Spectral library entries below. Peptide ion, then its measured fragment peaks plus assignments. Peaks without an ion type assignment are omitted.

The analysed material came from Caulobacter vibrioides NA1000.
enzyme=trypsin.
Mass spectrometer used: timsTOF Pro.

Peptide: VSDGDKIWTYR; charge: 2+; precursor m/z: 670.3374
	(1339.665, 100) precursor
	(1240.598, 28) y10
	(1153.562, 18) y9
	(1038.536, 16) y8
	(981.507, 1) y7
	(866.488, 11) y6
	(738.392, 13) y5
	(715.360, 5) b7
	(687.363, 1) a7
	(661.331, 5) precursor-H2O(2+)
	(625.307, 26) y4
	(611.795, 2) y10-H2O(2+)
	(608.286, 1) y4-NH3
	(602.274, 3) b6
	(474.184, 4) b5
	(439.228, 8) y3
	(414.234, 1) int GDKI
	(375.115, 2) int SDGD
	(338.183, 3) y2
How sure: 99%

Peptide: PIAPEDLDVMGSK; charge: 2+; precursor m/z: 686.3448
	(1161.548, 56) y11
	(1090.505, 100) y10
	(993.452, 9) y9
	(864.415, 14) y8
	(749.389, 7) y7
	(669.311, 5) int PEDLDV
	(636.302, 10) y6
	(521.273, 4) y5
	(422.206, 6) y4
	(342.130, 4) int PED
	(282.179, 17) b3
	(211.144, 6) b2
How sure: 99%

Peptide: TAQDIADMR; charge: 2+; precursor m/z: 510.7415
	(919.433, 25) y8
	(848.396, 85) y7
	(720.339, 99) y6
	(605.309, 70) y5
	(492.228, 100) y4
	(424.698, 16) y7(2+)
	(421.188, 27) y3
	(306.160, 99) y2
	(301.151, 9) b3
How sure: 99%

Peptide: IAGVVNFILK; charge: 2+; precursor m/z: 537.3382
	(960.589, 64) y9
	(889.550, 100) y8
	(832.525, 17) y7
	(733.460, 57) y6
	(701.392, 11) b7
	(634.393, 18) y5
	(520.352, 9) y4
	(488.282, 11) int NFIL
	(474.273, 8) int VNFI
	(445.276, 11) y8(2+)
	(373.280, 6) y3
	(361.187, 7) int VNF
	(262.119, 10) int NF
	(260.195, 6) y2
	(242.149, 18) b3
	(214.116, 5) int VN
How sure: 99%